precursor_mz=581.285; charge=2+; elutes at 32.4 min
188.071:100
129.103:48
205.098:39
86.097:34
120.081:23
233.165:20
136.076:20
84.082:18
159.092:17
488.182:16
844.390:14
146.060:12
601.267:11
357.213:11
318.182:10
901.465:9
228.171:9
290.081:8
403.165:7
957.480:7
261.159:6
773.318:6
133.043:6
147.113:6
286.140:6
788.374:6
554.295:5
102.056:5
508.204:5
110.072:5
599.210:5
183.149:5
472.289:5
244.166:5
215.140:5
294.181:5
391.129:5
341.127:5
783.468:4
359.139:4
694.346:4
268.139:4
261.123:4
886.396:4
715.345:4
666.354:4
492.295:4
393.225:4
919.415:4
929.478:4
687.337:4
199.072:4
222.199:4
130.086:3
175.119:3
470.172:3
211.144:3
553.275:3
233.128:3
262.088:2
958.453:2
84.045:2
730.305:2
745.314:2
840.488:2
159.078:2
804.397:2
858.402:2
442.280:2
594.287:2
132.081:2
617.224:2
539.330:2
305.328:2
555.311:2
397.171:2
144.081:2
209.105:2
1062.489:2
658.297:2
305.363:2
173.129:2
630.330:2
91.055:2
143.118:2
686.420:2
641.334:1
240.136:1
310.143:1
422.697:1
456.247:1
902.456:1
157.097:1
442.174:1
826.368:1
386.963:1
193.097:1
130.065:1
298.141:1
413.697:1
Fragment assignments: y1 +W (205.10); y2 +L (318.18); y8 (1062.49); b2 +VK (228.17); b3 +E (357.21); b5 +PT (555.31); b6 +C[Carbamidomethyl] (715.35); b7 +E (844.39); b7++ (422.70); b8 +L (957.48); b2-NH3 (211.14); b7-H2O (826.37); b7-H2O++ (413.70); a8 (929.48); int. PTC[Carbamidomethyl]-H2O (341.13); int. PTC[Carbamidomethyl] (359.14); int. TC[Carbamidomethyl]E (391.13); int. C[Carbamidomethyl]EL (403.17); int. KEPT (456.25); int. EPTC[Carbamidomethyl] (488.18); int. PTC[Carbamidomethyl]EL (601.27); immonium E-H2O (84.05); immonium K-NH3 (84.08); immonium L/I (86.10); immonium E (102.06); immonium C(cam) (133.04); immonium W (159.09)
Likeliest peptide: VKEPTC[Carbamidomethyl]ELW (almost certain)
Modified residues: carbamidomethylation on C6 | Molecular formula: C52H80N12O16S | Backbone bonds with an ion: 7 of 8 | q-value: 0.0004 | Source protein: Endothelin-converting enzyme (BJF96_g6843, A0A444RT65) | Species: Verticillium dahliae | Measured neutral mass: 1160.555 Da | Order not fixed by the main ion series: P4-T5
Probable second peptide in the scan: HAIAVSC[Carbamidomethyl]YGPLTPVTR, 3+, precursor 581.31. Ions: y1 (175.12); b2 (209.11); b4 (393.23); y4 (472.29); b5 (492.30); y6 (686.42); y7 (783.47)

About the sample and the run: The sample originates from Verticillium dahliae JR2. Digestion was done with trypsin. Mass spectrometer Q Exactive HF, fragmentation HCD.